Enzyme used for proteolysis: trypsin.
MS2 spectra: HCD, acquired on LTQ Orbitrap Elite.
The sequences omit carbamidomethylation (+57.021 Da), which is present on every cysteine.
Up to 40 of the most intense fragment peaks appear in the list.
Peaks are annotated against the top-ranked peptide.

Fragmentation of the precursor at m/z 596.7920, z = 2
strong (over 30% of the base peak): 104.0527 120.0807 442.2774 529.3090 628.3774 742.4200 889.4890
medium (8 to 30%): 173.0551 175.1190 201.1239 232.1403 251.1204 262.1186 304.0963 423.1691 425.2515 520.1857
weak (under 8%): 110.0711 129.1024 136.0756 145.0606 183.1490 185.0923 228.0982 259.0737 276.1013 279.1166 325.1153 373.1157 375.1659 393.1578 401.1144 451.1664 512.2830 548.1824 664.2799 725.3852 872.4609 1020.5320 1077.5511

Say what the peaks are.
104.0527 → imm. M
120.0807 → imm. F
145.0606 → a2
173.0551 → b2
175.1190 → y1
185.0923 → internal SP
232.1403 → y2
251.1204 → internal MF-CO
262.1186 → internal FN
276.1013 → a3
279.1166 → internal MF
304.0963 → b3
393.1578 → internal MFN
423.1691 → a4
425.2515 → y4-NH3
442.2774 → y4
451.1664 → b4
512.2830 → y5-NH3
529.3090 → y5
548.1824 → b5-NH3
628.3774 → y6
664.2799 → b6
742.4200 → y7
872.4609 → y8-NH3
889.4890 → y8
1020.5320 → y9
1077.5511 → y10

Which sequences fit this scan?
N[Deamidated]GMFNVSPIGR 0.99

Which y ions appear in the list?
y1, y2, y4, y5, y6, y7, y8, y9 and y10.

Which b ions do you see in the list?
b2, b3, b4 and b6.